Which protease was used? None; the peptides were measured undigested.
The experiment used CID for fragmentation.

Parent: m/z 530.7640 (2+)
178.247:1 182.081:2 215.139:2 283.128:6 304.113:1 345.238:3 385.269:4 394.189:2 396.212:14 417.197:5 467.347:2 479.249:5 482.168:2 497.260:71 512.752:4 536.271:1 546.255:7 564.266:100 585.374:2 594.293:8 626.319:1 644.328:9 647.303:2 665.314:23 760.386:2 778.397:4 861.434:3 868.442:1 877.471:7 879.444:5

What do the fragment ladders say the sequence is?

For precursor m/z 530.7640 and charge 2+: neutral mass 1059.513 Da.

y-ion ladder, read starting at the C-terminus, from H2O plus a proton (19.018):
y1 182.081: +163.063 = Y
y2 283.128: +101.047 = T
y3 396.212: +113.084 = L/I
y4 497.260: +101.048 = T
y5 644.328: +147.068 = F
From the final y ion to the full peptide (MH+): 416.19 = unidentified residues

b series, reading in from the N-terminus, initial value a proton (1.007):
b(n) 304.113: +303.106 = unidentified residues
b(n) 417.197: +113.084 = L/I
b(n) 564.266: +147.069 = F
b(n) 665.314: +101.048 = T
b(n) 778.397: +113.083 = L/I
b(n) 879.444: +101.047 = T
From the last b ion to the whole peptide (MH+ - H2O): 163.07 = Y

Putting the steps together: {303.106}LFTLTY. This is not a full sequence. L = Leu or Ile.

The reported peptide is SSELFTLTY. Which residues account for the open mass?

SSE weighs 303.107, for the gap of 303.106.
Calculated mass 1059.512 Da; observed 1059.513 Da.

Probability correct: 99%
Annotation: 564.266 b5+, 497.260 y4+, 665.314 b6+, 396.212 y3+, 644.328 y5+, 546.255 b5-H2O+, 283.128 y2+, 417.197 b4+, 879.444 b8+, 479.249 y4-H2O+, 778.397 b7+, 861.434 b8-H2O+, 182.081 y1+, 647.303 b6-H2O+, 215.139 internal TL, 760.386 b7-H2O+, 536.271 a5+, 626.319 y5-H2O+, 868.442 y7-H2O+, 304.113 b3+